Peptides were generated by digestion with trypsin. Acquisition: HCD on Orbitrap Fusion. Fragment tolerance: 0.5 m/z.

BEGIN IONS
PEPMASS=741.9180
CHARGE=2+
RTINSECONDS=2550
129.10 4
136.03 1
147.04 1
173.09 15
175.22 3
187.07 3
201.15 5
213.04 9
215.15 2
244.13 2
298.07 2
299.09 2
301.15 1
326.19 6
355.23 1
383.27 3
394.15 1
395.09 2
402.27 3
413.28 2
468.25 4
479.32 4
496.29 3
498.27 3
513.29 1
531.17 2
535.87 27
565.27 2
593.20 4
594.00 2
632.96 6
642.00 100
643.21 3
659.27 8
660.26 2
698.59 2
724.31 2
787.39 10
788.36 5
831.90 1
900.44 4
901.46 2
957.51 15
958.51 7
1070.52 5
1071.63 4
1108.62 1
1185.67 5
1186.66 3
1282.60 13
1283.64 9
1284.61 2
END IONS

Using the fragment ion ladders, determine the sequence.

The precursor appears at m/z 741.9180 with charge 2+; its neutral mass is 1481.821 Da.

Reading from the C-terminal end, the y series starts at water plus a proton (19.018):
y1 175.22: +156.20 = R
y3 402.27: +227.05 = perhaps A + R, or K/Q + V, or L/I + N (order unknown)
y4 531.17: +128.90 = E
y5 659.27: +128.10 = K/Q
y6 787.39: +128.12 = K/Q
y7 900.44: +113.05 = L/I
y8 957.51: +57.07 = G
y9 1070.52: +113.01 = L/I
y10 1185.67: +115.15 = D
y11 1282.60: +96.93 = P
Gap between the last y ion and the whole peptide (MH+): 200.23 = perhaps A + E, or C + P, or L/I + S, or T + V (order unknown)

These steps get as far as (200.23 Da)PDLGL(K/Q)(K/Q)E(227.05 Da)R, leaving the gaps open. Leu and Ile weigh the same, so both are written L.

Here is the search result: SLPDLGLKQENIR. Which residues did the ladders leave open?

SL accounts for the 200.23 gap (calc. 200.116).
NI accounts for the 227.05 gap (calc. 227.127).
Peptide mass: 1481.820 Da (calculated).

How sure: confident, 99%
Assigned peaks: y1 (175.22); y3 (402.27); y4 (531.17); y5 (659.27); y6 (787.39); y7 (900.44); y8 (957.51); y8²⁺ (479.32); y9 (1070.52); y9²⁺ (535.87); y10 (1185.67); y10²⁺ (593.20); y11 (1282.60); y11²⁺ (642.00); y12²⁺ (698.59); b2 (201.15); y11-H2O²⁺ (632.96); b4-H2O (395.09); b6-H2O (565.27); a2 (173.09); a5 (498.27); y5 13C (660.26); y6 13C (788.36); y7 13C (901.46); y8 13C (958.51); y9 13C (1071.63); y10 13C (1186.66); y11 13C (1283.64)